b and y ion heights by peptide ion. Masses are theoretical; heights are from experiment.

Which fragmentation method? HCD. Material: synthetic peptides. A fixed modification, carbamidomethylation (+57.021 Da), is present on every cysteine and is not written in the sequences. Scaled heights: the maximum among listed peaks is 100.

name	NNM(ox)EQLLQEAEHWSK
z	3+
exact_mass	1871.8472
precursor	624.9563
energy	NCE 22
ProductMz|I|Ion
1014.464|17|y8
886.405|24|y7
879.909|10|y14²⁺
859.398|3|b7
822.888|100|y13²⁺
757.363|14|y6
749.370|70|y12²⁺
746.314|23|b6
686.326|7|y5
684.849|31|y11²⁺
633.230|8|b5
620.820|26|y10²⁺
564.278|25|y9²⁺
557.283|7|y4
507.736|18|y8²⁺
505.171|3|b4
443.706|6|y7²⁺
420.224|8|y3
379.185|3|y6²⁺
376.129|15|b3
279.145|2|y4²⁺
234.145|10|y2
229.093|24|b2
147.113|3|y1

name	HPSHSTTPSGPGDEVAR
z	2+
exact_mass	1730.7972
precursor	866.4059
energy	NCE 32
ProductMz|I|Ion
1594.746|5|y16
1497.693|43|y15
1410.661|37|y14
1273.602|28|y13
1258.545|3|b13
1186.570|18|y12
1085.522|12|y11
984.474|61|y10
887.422|2|y9
800.390|7|y8
797.876|54|y16²⁺
749.350|32|y15²⁺
748.337|5|b7
743.368|4|y7
705.834|24|y14²⁺
546.242|2|b5
474.267|23|y4
459.210|3|b4
345.224|4|y3
322.151|6|b3
235.119|100|b2
175.119|11|y1

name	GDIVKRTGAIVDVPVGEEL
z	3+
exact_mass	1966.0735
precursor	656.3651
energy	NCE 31
ProductMz|I|Ion
1324.758|23|b13
1225.690|15|b12
1110.663|4|b11
1011.595|4|b10
918.497|10|b18²⁺
898.510|2|b9
853.975|22|b17²⁺
841.478|2|y16²⁺
827.473|1|b8
789.454|18|b16²⁺
760.943|25|b15²⁺
711.409|33|b14²⁺
669.404|2|b6
662.883|100|b13²⁺
643.330|13|y6
613.349|77|b12²⁺
555.835|12|b11²⁺
546.277|3|y5
513.303|1|b5
506.301|6|b10²⁺
449.759|2|b9²⁺
447.209|4|y4
390.187|2|y3
385.208|6|b4
286.140|19|b3
261.145|22|y2
173.056|1|b2
132.102|38|y1

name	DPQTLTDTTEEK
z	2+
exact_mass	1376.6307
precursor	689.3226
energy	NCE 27
ProductMz|I|Ion
1231.532|1|b11
1165.558|18|y10
1102.490|1|b10
1037.500|85|y9
973.447|1|b9
936.452|70|y8
872.400|2|b8
823.368|100|y7
771.352|3|b7
722.320|31|y6
656.325|8|b6
631.809|40|y11²⁺
607.293|21|y5
583.283|8|y10²⁺
555.277|13|b5
519.253|2|y9²⁺
506.246|9|y4
468.730|2|y8²⁺
442.193|42|b4
412.188|1|y7²⁺
405.198|6|y3
341.146|23|b3
276.155|14|y2
213.087|23|b2
147.113|8|y1

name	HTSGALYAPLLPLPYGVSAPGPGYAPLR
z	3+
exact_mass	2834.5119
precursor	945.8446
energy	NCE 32
ProductMz|I|Ion
1909.022|1|b19
1711.917|8|y17
1614.864|1|y16
1501.780|25|y15
1404.727|4|y14
1334.747|24|b13
1241.664|11|y13
1221.663|3|b12
1184.642|6|y12
1124.610|46|b11
1085.574|28|y11
1080.578|1|b22²⁺
1053.591|1|y21²⁺
1011.526|22|b10
998.542|14|y10
927.505|100|y9
913.004|1|y18²⁺
898.442|2|b9
856.462|2|y17²⁺
830.452|8|y8
801.389|46|b8
773.430|11|y7
751.394|14|y15²⁺
730.352|15|b7
716.403|2|b14²⁺
676.378|3|y6
619.356|3|y5
611.335|5|b12²⁺
567.289|7|b6
562.809|6|b11²⁺
506.267|6|b10²⁺
499.775|2|y10²⁺
464.256|14|y9²⁺
456.293|6|y4
454.204|3|b5
449.725|12|b9²⁺
415.730|1|y8²⁺
401.198|10|b8²⁺
387.219|8|y7²⁺
385.256|8|y3
365.680|2|b7²⁺
239.114|3|b2
175.119|3|y1

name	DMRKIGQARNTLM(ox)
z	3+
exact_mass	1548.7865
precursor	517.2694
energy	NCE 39
ProductMz|I|Ion
906.446|3|y8
721.366|6|y6
692.878|16|b12²⁺
650.329|3|y5
644.355|5|b5
636.336|45|b11²⁺
585.812|19|b10²⁺
531.271|13|b4
528.790|9|b9²⁺
415.221|32|b7²⁺
403.176|9|b3
351.192|4|b6²⁺
322.681|6|b5²⁺
279.137|6|y2
247.075|3|b2
166.053|100|y1

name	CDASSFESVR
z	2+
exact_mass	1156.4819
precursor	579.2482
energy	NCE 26
ProductMz|I|Ion
997.458|21|y9
882.432|92|y8
811.394|100|y7
724.362|69|y6
637.330|35|y5
521.166|2|b5
490.262|22|y4
434.134|11|b4
361.219|19|y3
347.102|60|b3
276.065|71|b2
274.187|4|y2
175.119|12|y1

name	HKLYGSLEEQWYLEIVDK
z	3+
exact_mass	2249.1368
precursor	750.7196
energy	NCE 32
ProductMz|I|Ion
1322.663|8|y10
1193.620|13|y9
1185.590|24|b10
1065.562|64|y8
1057.531|21|b9
945.475|3|b15²⁺
928.489|29|b8
888.933|8|b14²⁺
879.482|100|y7
799.446|20|b7
767.870|10|b12²⁺
716.419|65|y6
686.362|32|b6
603.335|36|y5
599.330|8|b5
593.299|33|b10²⁺
542.309|9|b4
529.269|22|b9²⁺
474.292|32|y4
464.748|20|b8²⁺
400.227|7|b7²⁺
379.245|11|b3
361.208|39|y3
343.685|2|b6²⁺
266.161|15|b2
262.140|40|y2
147.113|19|y1

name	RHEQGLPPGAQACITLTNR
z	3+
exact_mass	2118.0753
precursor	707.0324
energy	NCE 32
ProductMz|I|Ion
1398.716|6|y13
1301.663|25|y12
1242.634|9|b12
1204.610|11|y11
1171.597|5|b11
1076.552|11|y9
1043.538|16|b10
972.501|9|b9
948.493|40|y8
915.480|4|b8
913.465|5|y17²⁺
877.456|40|y7
721.374|100|b6
717.425|17|y6
701.836|4|b13²⁺
699.862|65|y13²⁺
651.335|18|y12²⁺
621.821|4|b12²⁺
608.290|17|b5
604.341|31|y5
586.302|6|b11²⁺
522.273|7|b10²⁺
503.294|12|y4
409.717|9|b7²⁺
390.210|6|y3
361.191|10|b6²⁺
304.649|6|b5²⁺
276.138|4|b4²⁺
175.119|15|y1

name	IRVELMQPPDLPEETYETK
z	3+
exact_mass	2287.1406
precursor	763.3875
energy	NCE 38
ProductMz|I|Ion
1321.616|15|y11
1224.563|8|y10
1179.619|24|b10
1109.536|10|y9
996.452|54|y8
960.451|4|y16²⁺
899.399|10|y7
870.487|100|b7
770.357|14|y6
742.428|71|b6
709.838|10|y12²⁺
661.312|4|y11²⁺
641.314|14|y5
611.388|69|b5
540.266|16|y4
498.730|12|y8²⁺
498.303|39|b4
377.203|7|y3
270.192|7|b2
248.160|28|y2
147.113|29|y1

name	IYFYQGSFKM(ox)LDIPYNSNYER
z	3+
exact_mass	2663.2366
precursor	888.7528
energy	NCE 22
ProductMz|I|Ion
1622.792|15|b13
1509.708|9|b12
1276.084|5|y20²⁺
1270.570|4|y10
1194.552|24|y19²⁺
1155.543|8|y9
1121.018|12|y18²⁺
1042.459|100|y8
1039.486|10|y17²⁺
975.457|14|y16²⁺
945.406|12|y7
859.398|4|b7
811.900|20|b13²⁺
782.343|9|y6
755.358|64|b12²⁺
715.345|7|b5
697.844|4|b11²⁺
668.300|4|y5
641.302|6|b10²⁺
578.275|10|y9²⁺
521.733|98|y8²⁺
424.223|13|b3
277.155|23|b2
175.119|5|y1

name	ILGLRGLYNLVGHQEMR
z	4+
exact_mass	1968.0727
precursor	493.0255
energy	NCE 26
ProductMz|I|Ion
1000.594|2|b9
856.409|5|y7
757.341|16|y6
619.337|67|y16³⁺
581.642|100|y15³⁺
563.261|3|y4
485.250|5|y8²⁺
428.708|3|y7²⁺
379.174|5|y6²⁺
350.663|5|y5²⁺
306.159|3|y2
227.175|12|b2
175.119|2|y1

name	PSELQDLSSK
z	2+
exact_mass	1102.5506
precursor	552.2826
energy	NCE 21
ProductMz|I|Ion
1006.505|100|y9
919.473|97|y8
790.430|57|y7
783.388|16|b7
677.346|67|y6
670.304|51|b6
555.277|27|b5
549.288|43|y5
503.756|13|y9²⁺
460.240|5|y8²⁺
434.261|63|y4
427.219|47|b4
321.177|29|y3
314.135|49|b3
234.145|22|y2
185.092|78|b2
147.113|21|y1